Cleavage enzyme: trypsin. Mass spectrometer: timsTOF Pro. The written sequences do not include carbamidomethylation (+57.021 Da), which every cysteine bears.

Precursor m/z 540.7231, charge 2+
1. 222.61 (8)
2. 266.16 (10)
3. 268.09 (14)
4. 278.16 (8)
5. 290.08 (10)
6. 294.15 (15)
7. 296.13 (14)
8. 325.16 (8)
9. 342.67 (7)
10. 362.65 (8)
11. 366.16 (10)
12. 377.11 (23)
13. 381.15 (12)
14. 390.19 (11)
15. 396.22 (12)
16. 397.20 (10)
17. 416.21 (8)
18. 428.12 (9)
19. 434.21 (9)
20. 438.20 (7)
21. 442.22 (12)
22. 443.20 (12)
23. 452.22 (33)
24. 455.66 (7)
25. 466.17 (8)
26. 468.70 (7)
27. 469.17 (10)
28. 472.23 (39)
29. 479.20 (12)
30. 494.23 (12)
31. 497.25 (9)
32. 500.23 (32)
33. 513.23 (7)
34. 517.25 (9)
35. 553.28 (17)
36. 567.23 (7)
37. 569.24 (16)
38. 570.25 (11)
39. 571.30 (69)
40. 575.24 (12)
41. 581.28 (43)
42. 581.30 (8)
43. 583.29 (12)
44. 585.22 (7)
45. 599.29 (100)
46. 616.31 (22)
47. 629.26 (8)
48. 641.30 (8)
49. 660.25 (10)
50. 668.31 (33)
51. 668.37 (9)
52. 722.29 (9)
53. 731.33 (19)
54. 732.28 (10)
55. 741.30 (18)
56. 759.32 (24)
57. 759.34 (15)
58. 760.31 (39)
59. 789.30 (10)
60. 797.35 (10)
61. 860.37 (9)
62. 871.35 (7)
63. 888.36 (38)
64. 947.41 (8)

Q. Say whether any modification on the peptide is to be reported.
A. Negative.

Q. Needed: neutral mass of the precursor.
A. Mass (neutral) 1079.432 Da, computed as (m/z − 1.00728) × 2.

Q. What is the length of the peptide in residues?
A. 10 residues in total.

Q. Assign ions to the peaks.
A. b3 +VGH at 294.15, b5 +TG at 452.22, b6 +F at 599.29, b7 +C at 759.32, b8 +E at 888.36, b5-H2O at 434.21, b6-H2O at 581.28, b7-H2O at 741.30, b9-H2O^2+ at 479.20, a3 at 266.16, a7 at 731.33, a8 at 860.37, GHT internal at 296.13, CES internal at 377.11, TGFC internal at 466.17

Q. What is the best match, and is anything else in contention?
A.
* VGHTGFCESS | 99%

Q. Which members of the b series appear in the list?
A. b3, b5, b6, b7 and b8.